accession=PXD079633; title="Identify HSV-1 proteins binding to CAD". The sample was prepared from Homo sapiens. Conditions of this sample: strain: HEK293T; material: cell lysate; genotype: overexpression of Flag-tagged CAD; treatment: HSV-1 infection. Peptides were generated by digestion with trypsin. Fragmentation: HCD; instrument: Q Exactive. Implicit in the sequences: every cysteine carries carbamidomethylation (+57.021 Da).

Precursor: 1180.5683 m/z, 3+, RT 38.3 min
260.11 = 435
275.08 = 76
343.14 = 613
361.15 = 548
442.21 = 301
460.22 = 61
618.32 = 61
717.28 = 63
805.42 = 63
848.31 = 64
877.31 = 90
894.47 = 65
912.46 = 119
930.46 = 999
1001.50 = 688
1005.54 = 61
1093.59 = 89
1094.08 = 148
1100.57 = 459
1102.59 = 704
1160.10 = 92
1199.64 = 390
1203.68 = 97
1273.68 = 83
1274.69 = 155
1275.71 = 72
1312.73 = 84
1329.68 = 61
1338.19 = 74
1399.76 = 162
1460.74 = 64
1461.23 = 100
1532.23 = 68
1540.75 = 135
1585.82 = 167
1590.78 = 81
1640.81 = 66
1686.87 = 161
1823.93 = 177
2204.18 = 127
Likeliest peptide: CVTVCNMENLDPLGIHTGESIVVAPSQTLNDR (prob. 0.99)
Elemental formula: C147H243N43O52S3
Theoretical neutral mass: 3538.6854 Da
Error: -0.7 ppm
Explained intensity: 90%
Bond coverage: 18 of 31
Termini: one end was not made by the enzyme
Order not shown by the fragments: C1-V2, N6-M7, N9-L10, P12-I15, G18-E19, P25-Q27, T28-R32
Interpreted peaks: 260.11 is b2; 275.08 is int(CN); 343.14 is b3-H2O; 361.15 is b3; 442.21 is b4-H2O; 460.22 is b4; 618.32 is y5; 717.28 is b6-NH3; 848.31 is b7-NH3; 912.46 is y17++; 930.46 is y8; 1001.50 is y9; 1093.59 is y21-H2O++; 1094.08 is y21-NH3++; 1100.57 is y10; 1102.59 is y21++; 1160.10 is y22++; 1199.64 is y11; 1273.68 is y24++; 1312.73 is y12; 1329.68 is y25-NH3++; 1338.19 is y25++; 1399.76 is y13; 1460.74 is y27++; 1532.23 is y28-NH3++; 1540.75 is y28++; 1585.82 is y15; 1640.81 is y30++; 1686.87 is y16; 1823.93 is y17; 2204.18 is y21